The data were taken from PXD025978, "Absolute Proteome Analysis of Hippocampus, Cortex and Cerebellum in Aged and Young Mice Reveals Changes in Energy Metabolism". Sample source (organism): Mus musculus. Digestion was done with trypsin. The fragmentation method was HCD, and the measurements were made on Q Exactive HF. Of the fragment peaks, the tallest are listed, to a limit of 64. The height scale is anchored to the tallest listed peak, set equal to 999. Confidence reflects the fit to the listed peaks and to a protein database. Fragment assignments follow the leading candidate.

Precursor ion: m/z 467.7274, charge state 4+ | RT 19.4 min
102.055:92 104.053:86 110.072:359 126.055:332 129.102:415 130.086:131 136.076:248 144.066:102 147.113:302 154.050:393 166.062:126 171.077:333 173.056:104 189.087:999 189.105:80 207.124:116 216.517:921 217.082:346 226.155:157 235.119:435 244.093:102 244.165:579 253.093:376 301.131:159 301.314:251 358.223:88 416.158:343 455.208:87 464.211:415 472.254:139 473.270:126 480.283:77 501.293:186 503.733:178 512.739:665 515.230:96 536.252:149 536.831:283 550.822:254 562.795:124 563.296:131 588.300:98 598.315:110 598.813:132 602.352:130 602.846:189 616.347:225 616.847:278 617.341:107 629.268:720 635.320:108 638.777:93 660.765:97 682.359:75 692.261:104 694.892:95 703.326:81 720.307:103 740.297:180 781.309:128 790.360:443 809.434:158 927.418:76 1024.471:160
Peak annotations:
102.055  immonium E
110.072  immonium H
129.102  y1-18
130.086  y1-17
147.113  y1
173.056  b2
244.093  b3
562.795  y10^2
563.296  y10^2 13C
598.315  y11^2
598.813  y11^2 13C
682.359  y13^2
809.434  y7
Possible sequences:
1. DGASSSPAASEVPSRGQHK (confidence 90%)
Modified residues: none; Calculated mass: 1866.8820 Da; Mass error: -0.8 ppm; Matched intensity: 15%; Backbone bonds with an ion: 7 of 18; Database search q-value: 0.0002; Protein match: Ubiquitin carboxyl-terminal hydrolase MINDY-2 (Mindy2, Q6PDI6); Location: 77-95; Organism: Mus musculus; Measured neutral mass: 1866.880 Da; Stretches of unproven order: D1-G2, P7-A8, S10-V12, P13-H18
Likely interfering peptide: SEGGVYHDPHSDDGTAPK [z=4] - b2 217.082, y2 244.165, y5 473.270, y6 588.300, y7 703.326, y8 790.360, y9 927.418, y10 1024.471